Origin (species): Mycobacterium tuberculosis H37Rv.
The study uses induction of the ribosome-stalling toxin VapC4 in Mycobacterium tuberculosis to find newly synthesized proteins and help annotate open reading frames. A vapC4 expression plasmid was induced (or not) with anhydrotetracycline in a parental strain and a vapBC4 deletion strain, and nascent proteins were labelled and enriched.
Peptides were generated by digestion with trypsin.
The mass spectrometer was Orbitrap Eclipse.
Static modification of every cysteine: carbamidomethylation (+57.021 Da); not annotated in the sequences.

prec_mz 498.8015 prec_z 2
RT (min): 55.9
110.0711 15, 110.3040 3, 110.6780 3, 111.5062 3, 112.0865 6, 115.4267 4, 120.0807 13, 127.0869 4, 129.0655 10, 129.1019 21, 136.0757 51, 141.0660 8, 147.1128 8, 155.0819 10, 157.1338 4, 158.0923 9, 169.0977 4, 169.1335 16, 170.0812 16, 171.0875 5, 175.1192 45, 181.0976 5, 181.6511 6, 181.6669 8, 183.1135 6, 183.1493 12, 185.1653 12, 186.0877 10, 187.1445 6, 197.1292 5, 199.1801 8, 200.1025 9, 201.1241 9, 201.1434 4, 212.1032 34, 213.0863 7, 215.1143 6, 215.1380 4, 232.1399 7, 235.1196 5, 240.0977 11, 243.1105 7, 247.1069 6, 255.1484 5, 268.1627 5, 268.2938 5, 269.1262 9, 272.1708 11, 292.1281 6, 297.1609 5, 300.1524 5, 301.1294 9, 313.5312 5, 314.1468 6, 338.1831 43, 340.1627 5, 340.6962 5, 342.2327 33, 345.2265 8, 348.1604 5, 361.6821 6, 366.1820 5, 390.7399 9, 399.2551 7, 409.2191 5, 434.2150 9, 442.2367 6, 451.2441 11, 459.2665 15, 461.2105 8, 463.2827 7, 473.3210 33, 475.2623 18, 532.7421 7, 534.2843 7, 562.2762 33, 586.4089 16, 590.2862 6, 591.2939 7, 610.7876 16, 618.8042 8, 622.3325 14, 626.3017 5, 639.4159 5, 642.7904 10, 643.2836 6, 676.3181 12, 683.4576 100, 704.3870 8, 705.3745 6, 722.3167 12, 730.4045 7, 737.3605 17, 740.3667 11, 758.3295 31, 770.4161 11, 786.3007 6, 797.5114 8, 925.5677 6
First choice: AGANPLGLKR
Confidence in the match: very high, 99%
Calculated mass: 995.5876 Da | Error: +0.8 ppm | Matched intensity: 28% | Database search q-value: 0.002 | Protein match: Chaperonin GroEL 2 (groEL2, P9WPE7) | Organism: Mycobacterium tuberculosis | Neutral mass: 995.588 Da
Peaks accounted for:
ion	m/z
y6	683.4576
y1	175.1192
y4	473.3210
y6^2+	342.2327
y5	586.4089
b2	129.0655
b3	200.1025
y1-NH3	158.0923
y7-NH3^2+	390.7399
y7	797.5114
y7^2+	399.2551
internal GAN	243.1105
y9^2+	463.2827
b4	314.1468
y9	925.5677
Imm-R-NH3	112.0865
internal GANP	340.1627